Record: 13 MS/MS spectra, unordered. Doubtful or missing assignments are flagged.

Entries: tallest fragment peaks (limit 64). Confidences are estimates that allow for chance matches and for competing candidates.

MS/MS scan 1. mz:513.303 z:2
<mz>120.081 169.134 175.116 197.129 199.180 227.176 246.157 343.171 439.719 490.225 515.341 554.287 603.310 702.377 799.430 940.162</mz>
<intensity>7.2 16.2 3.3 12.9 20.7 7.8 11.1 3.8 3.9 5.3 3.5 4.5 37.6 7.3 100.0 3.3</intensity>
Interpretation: IIPVIEDAR [90%]; else IIPVLEDAR [10%]
Mass alone cannot separate the I and L versions.
Formula: C46H80N12O14 | Precursor neutral mass: 1024.591 Da | Order not fixed by the main ion series: E6-D7
Identified fragments (best match): [(175.116, "y1"), (246.157, "y2"), (490.225, "y4"), (603.310, "y5"), (702.377, "y6"), (799.430, "y7"), (227.176, "b2"), (343.171, "y3-H2O"), (199.180, "a2"), (169.134, "int PV-CO"), (197.129, "int PV")]

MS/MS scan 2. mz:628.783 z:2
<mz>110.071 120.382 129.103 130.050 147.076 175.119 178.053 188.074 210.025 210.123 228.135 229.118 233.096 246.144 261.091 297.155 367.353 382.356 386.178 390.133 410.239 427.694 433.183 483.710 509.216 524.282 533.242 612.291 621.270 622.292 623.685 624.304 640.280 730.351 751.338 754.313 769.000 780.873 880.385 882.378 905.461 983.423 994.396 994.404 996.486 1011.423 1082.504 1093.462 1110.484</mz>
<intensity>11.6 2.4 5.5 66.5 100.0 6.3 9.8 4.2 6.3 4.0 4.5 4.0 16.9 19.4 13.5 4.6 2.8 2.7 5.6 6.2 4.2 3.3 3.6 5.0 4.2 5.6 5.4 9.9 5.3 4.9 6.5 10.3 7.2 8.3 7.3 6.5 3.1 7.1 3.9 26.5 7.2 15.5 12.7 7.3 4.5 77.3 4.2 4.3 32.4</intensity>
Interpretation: MEELHNQEVQ [99%]
Formula: C51H81N15O20S | Precursor neutral mass: 1255.551 Da | Order not fixed by the main ion series: M1-E2, L4-H5
Identified fragments: [(147.076, "y1"), (246.144, "y2"), (996.486, "y8"), (261.091, "b2"), (390.133, "b3"), (640.280, "b5"), (754.313, "b6"), (882.378, "b7"), (1011.423, "b8"), (1110.484, "b9"), (130.050, "y1-NH3"), (228.135, "y2-H2O"), (229.118, "y2-NH3"), (433.183, "b7-NH3^2"), (994.396, "b8-NH3"), (1093.462, "b9-NH3"), (233.096, "a2"), (983.423, "a8"), (110.071, "imm H")]

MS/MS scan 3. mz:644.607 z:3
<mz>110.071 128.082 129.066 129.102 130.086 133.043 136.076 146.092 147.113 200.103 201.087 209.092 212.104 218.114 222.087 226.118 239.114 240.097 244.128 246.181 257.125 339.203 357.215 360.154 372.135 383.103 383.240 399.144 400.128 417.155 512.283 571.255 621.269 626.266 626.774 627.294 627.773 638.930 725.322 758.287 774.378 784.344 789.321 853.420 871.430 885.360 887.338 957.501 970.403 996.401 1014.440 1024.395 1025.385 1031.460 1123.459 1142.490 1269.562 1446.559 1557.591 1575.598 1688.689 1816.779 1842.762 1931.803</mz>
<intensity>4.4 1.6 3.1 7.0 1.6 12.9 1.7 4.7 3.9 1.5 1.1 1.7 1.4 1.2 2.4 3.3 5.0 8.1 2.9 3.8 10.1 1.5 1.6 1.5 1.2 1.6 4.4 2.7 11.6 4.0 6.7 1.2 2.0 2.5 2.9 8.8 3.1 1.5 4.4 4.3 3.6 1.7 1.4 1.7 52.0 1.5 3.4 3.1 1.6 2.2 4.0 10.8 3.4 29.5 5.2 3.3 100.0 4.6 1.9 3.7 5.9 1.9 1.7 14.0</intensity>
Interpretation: DKLESEMEDAYHEHQA [90%]
Formula: C80H118N22O32S | Precursor neutral mass: 1930.799 Da | Order not fixed by the main ion series: S5-E8, D9-A10, H12-E13
Identified fragments: [(218.114, "y2"), (621.269, "y5"), (784.344, "y6"), (970.403, "y8"), (1446.559, "y12"), (1575.598, "y13"), (1688.689, "y14"), (1816.779, "y15"), (244.128, "b2"), (357.215, "b3"), (789.321, "b13^2"), (1842.762, "b15"), (200.103, "y2-H2O"), (201.087, "y2-NH3"), (1557.591, "y13-H2O"), (226.118, "b2-H2O"), (339.203, "b3-H2O"), (638.930, "precursor-NH3^3"), (1931.803, "precursor"), (110.071, "imm H"), (136.076, "imm Y")]

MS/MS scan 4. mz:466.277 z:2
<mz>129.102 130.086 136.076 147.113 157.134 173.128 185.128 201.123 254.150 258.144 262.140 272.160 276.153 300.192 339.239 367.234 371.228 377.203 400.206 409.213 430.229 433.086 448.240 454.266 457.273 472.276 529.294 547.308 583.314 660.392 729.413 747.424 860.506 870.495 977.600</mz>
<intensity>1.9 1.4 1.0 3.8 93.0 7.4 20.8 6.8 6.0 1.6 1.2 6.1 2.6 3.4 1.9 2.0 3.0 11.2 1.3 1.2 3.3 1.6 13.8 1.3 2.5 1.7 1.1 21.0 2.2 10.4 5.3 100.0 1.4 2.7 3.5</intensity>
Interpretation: AISLVATEK [99%]
Formula: C41H74N10O14 | Precursor neutral mass: 930.539 Da | Order not fixed by the main ion series: none
Identified fragments: [(147.113, "y1"), (276.153, "y2"), (377.203, "y3"), (448.240, "y4"), (547.308, "y5"), (660.392, "y6"), (747.424, "y7"), (860.506, "y8"), (185.128, "b2"), (272.160, "b3"), (129.102, "y1-H2O"), (130.086, "y1-NH3"), (258.144, "y2-H2O"), (430.229, "y4-H2O"), (529.294, "y5-H2O"), (729.413, "y7-H2O"), (254.150, "b3-H2O"), (367.234, "b4-H2O"), (157.134, "a2"), (457.273, "precursor-H2O^2"), (173.128, "int IS-CO"), (201.123, "int IS"), (300.192, "int SLV"), (371.228, "int SLVA")]

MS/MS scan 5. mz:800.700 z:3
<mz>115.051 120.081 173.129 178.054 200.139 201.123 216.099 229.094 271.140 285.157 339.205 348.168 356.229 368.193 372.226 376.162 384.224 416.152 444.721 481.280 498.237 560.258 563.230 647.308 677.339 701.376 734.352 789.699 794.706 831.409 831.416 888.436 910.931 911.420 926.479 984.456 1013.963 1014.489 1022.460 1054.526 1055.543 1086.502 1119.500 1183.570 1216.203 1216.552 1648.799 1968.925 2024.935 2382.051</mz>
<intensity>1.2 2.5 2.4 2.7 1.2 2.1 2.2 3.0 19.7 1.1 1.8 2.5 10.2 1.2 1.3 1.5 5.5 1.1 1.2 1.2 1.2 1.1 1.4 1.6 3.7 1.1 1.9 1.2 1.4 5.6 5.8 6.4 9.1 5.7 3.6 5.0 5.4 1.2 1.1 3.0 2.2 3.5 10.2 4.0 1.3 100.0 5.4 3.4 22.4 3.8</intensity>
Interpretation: GGNFGFGDSR[Dimethyl]GGGGNFGPGPGSNFR [35%]
Precursor neutral mass: 2399.078 Da
Identified fragments: [(677.339, "y6"), (831.409, "y8"), (888.436, "y9"), (444.721, "y9^2"), (1648.799, "y17"), (910.931, "y19^2"), (984.456, "y20^2"), (2024.935, "y21"), (1086.502, "y22^2"), (115.051, "b2"), (229.094, "b3"), (376.162, "b4"), (563.230, "b6-NH3"), (1119.500, "b12-H2O"), (560.258, "b12-H2O^2"), (348.168, "a4"), (794.706, "precursor-H2O^3"), (120.081, "imm F")]

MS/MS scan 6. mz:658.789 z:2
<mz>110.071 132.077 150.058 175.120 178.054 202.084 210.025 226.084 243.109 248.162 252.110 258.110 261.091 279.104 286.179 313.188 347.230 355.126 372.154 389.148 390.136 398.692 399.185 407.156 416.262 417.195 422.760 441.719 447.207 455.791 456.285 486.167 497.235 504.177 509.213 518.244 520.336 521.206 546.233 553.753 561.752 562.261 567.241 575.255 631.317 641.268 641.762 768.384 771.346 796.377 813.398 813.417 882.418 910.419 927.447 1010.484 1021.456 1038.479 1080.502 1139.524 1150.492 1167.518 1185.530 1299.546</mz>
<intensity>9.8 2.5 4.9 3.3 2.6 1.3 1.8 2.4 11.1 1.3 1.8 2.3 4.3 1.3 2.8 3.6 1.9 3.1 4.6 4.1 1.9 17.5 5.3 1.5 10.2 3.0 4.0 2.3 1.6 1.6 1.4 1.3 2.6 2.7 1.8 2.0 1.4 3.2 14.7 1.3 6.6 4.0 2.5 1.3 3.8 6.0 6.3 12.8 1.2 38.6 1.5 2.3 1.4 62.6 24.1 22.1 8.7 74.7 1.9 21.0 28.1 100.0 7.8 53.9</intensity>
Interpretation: RMEELHNQEM [99%]
Formula: C52H85N17O19S2 | Precursor neutral mass: 1315.563 Da | Order not fixed by the main ion series: R1-E3, L5-H6
Identified fragments: [(150.058, "y1"), (279.104, "y2"), (407.156, "y3"), (521.206, "y4"), (771.346, "y6"), (417.195, "b3"), (546.233, "b4"), (796.377, "b6"), (398.692, "b6^2"), (910.419, "b7"), (1038.479, "b8"), (1167.518, "b9"), (261.091, "y2-H2O"), (389.148, "y3-H2O"), (390.136, "y3-NH3"), (504.177, "y4-NH3"), (399.185, "b3-H2O"), (1021.456, "b8-NH3"), (1150.492, "b9-NH3"), (575.255, "b9-H2O^2"), (768.384, "a6"), (882.418, "a7"), (1010.484, "a8"), (1139.524, "a9"), (243.109, "int NQ"), (252.110, "int HN"), (258.110, "int QE"), (372.154, "int NQE"), (509.213, "int HNQE"), (110.071, "imm H")]

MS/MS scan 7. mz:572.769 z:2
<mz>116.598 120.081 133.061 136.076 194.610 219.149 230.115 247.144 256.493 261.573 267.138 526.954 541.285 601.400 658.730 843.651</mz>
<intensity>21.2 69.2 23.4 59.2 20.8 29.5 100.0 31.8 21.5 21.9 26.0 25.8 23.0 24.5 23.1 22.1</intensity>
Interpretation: FVINYDYPN [60%]
Precursor neutral mass: 1143.523 Da
Identified fragments: [(133.061, "y1"), (230.115, "y2"), (247.144, "b2"), (219.149, "a2"), (120.081, "imm F"), (136.076, "imm Y")]

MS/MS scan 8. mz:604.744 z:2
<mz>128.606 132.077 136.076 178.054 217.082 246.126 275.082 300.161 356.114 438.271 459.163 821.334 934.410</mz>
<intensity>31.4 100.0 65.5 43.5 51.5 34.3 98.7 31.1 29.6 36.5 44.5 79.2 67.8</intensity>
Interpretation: NC[Carbamidomethyl]LTNFHGMD [90%]
Formula: C49H73N15O17S2 | Precursor neutral mass: 1207.473 Da | Order not fixed by the main ion series: N1-C2, T4-F6, H7-D10
Identified fragments: [(459.163, "y4"), (821.334, "y7"), (934.410, "y8"), (275.082, "b2")]

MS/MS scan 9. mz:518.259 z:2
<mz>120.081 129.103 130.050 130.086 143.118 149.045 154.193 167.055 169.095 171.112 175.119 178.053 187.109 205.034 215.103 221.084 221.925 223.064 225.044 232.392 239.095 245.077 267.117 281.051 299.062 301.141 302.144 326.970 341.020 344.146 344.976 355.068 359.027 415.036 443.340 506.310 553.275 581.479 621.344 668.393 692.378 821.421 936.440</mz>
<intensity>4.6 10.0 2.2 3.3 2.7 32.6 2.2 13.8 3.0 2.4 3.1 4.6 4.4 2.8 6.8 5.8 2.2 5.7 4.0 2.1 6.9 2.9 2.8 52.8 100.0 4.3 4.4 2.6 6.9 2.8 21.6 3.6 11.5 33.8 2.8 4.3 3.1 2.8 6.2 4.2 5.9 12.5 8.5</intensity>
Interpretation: VDEADAFLR [90%]
Formula: C45H70N12O16 | Precursor neutral mass: 1034.503 Da | Order not fixed by the main ion series: A6-L8
Identified fragments: [(175.119, "y1"), (506.310, "y4"), (621.344, "y5"), (692.378, "y6"), (821.421, "y7"), (936.440, "y8"), (215.103, "b2"), (344.146, "b3"), (187.109, "a2"), (120.081, "imm F")]

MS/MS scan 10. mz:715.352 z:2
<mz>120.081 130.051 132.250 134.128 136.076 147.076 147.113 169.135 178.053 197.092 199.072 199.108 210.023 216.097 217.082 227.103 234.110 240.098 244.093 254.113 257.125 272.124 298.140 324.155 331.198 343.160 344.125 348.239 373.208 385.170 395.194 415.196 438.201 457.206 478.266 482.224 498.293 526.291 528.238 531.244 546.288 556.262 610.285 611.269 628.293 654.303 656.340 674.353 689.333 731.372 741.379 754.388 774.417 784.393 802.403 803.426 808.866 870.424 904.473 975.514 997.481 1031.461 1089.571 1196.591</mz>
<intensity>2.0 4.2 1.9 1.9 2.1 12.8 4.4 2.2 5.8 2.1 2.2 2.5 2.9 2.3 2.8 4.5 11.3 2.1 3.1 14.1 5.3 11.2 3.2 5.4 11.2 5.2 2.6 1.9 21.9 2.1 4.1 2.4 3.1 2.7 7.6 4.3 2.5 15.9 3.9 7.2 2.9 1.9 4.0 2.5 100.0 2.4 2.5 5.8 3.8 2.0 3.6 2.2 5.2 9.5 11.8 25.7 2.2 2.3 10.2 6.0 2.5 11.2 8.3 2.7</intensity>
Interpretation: QGAPTSFLPPEASQ [90%]
Formula: C63H96N16O22 | Precursor neutral mass: 1428.689 Da | Order not fixed by the main ion series: Q1-A3, P4-F7, P10-A12
Identified fragments: [(147.076, "y1"), (234.110, "y2"), (531.244, "y5"), (628.293, "y6"), (741.379, "y7"), (257.125, "b3"), (689.333, "b7"), (802.403, "b8"), (1196.591, "b12"), (130.051, "y1-NH3"), (216.097, "y2-H2O"), (217.082, "y2-NH3"), (610.285, "y6-H2O"), (611.269, "y6-NH3"), (870.424, "y8-H2O"), (240.098, "b3-NH3"), (438.201, "b5-NH3"), (784.393, "b8-H2O"), (774.417, "a8"), (199.108, "int PT"), (227.103, "int PE"), (298.140, "int PEA"), (324.155, "int PPE"), (385.170, "int PEAS"), (395.194, "int PPEA"), (482.224, "int PPEAS"), (120.081, "imm F")]

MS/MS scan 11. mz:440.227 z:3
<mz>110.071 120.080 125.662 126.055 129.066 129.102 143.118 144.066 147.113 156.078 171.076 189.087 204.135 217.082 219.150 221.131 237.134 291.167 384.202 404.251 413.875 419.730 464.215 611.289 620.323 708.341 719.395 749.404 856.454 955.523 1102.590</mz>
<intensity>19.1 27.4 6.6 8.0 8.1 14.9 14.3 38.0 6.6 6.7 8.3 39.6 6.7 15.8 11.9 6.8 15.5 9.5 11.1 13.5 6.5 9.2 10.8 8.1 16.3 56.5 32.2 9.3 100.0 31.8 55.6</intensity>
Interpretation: DTFVHVTDLSGK [99%]
Formula: C58H91N15O20 | Precursor neutral mass: 1317.659 Da | Order not fixed by the main ion series: D1-T2, T7-D8
Identified fragments: [(147.113, "y1"), (204.135, "y2"), (291.167, "y3"), (404.251, "y4"), (620.323, "y6"), (719.395, "y7"), (856.454, "y8"), (955.523, "y9"), (1102.590, "y10"), (217.082, "b2"), (129.102, "y1-H2O"), (189.087, "a2"), (237.134, "int VH"), (384.202, "int FVH"), (110.071, "imm H"), (120.080, "imm F")]

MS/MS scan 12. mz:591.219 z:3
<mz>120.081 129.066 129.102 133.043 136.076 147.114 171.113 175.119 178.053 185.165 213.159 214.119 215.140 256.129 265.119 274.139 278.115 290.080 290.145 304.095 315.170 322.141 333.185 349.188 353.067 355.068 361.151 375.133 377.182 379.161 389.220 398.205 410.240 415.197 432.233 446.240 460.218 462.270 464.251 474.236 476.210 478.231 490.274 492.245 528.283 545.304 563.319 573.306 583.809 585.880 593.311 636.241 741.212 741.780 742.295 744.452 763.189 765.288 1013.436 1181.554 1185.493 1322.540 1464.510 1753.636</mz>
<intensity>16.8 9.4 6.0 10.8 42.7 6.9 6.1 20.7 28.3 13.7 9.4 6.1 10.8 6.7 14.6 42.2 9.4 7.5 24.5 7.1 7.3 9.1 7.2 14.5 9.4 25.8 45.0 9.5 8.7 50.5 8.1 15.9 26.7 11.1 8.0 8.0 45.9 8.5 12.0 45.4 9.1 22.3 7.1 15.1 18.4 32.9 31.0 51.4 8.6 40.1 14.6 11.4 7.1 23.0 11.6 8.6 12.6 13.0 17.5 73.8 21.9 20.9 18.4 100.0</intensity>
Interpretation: EC[Carbamidomethyl]C[Carbamidomethyl]HGDLLEC[Carbamidomethyl]ADDR + a sodium ion in place of a proton (+21.982 Da) (site open) [40%]
Precursor neutral mass: 1770.635 Da
Identified fragments: [(175.119, "y1"), (290.145, "y2"), (476.210, "y4"), (636.241, "y5"), (1013.436, "y8"), (1322.540, "y11"), (290.080, "b2"), (741.212, "b6-H2O"), (133.043, "imm C(cam)")]

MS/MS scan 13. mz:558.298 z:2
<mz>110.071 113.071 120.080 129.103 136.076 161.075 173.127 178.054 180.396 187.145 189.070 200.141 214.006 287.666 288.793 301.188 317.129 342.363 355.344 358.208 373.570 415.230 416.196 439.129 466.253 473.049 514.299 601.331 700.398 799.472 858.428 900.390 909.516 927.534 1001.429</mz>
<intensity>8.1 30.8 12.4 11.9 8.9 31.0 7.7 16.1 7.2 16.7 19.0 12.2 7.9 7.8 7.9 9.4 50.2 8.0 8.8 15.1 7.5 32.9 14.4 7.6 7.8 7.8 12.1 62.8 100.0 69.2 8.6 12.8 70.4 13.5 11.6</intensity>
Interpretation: GMQVVSVGGPGK [99%]
Formula: C47H82N14O15S | Precursor neutral mass: 1114.581 Da | Order not fixed by the main ion series: G1-M2, P10-K12
Identified fragments: [(301.188, "y3"), (358.208, "y4"), (415.230, "y5"), (514.299, "y6"), (601.331, "y7"), (700.398, "y8"), (799.472, "y9"), (927.534, "y10"), (189.070, "b2"), (317.129, "b3"), (416.196, "b4"), (129.103, "y1-H2O"), (909.516, "y10-H2O"), (161.075, "a2")]

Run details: The sample derives from Homo sapiens. Digestion protease: trypsin. The instrument in this experiment was LTQ Orbitrap Elite. The software merged each recognised isotope cluster into one peak at charge 1.